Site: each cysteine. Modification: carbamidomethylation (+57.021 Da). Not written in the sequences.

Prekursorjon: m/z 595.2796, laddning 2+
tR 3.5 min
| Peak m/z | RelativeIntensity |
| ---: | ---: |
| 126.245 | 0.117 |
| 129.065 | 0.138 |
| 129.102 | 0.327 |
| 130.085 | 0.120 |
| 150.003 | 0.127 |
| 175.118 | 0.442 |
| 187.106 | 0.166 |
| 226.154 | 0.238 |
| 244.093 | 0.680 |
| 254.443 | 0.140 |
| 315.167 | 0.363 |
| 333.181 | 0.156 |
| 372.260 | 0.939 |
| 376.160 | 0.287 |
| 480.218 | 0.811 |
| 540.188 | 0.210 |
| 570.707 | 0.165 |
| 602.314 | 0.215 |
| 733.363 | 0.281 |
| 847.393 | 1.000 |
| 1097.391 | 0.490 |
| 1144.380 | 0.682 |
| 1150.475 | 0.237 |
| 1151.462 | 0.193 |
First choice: AGDVNMDDPKK
Certainty: firm, 99%
Modifications: none
Chemical formula: C48H80N14O19S
Calculated monoisotopic mass: 1188.5445 Da
Error: +0.1 ppm
Intensity explained: 43%
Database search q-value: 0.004
Observed mass: 1188.545 Da
Order taken from the database: A1-G2, P9-K11
Fragment annotation:
372.260,y3
602.314,y5
733.363,y6
847.393,y7
129.065,b2
244.093,b3
129.102,y1-H2O
130.085,y1-NH3

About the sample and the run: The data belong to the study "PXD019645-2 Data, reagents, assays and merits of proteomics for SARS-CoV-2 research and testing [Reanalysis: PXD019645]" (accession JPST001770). The proteins underwent trypsin digestion. Instrument = Orbitrap Fusion Lumos.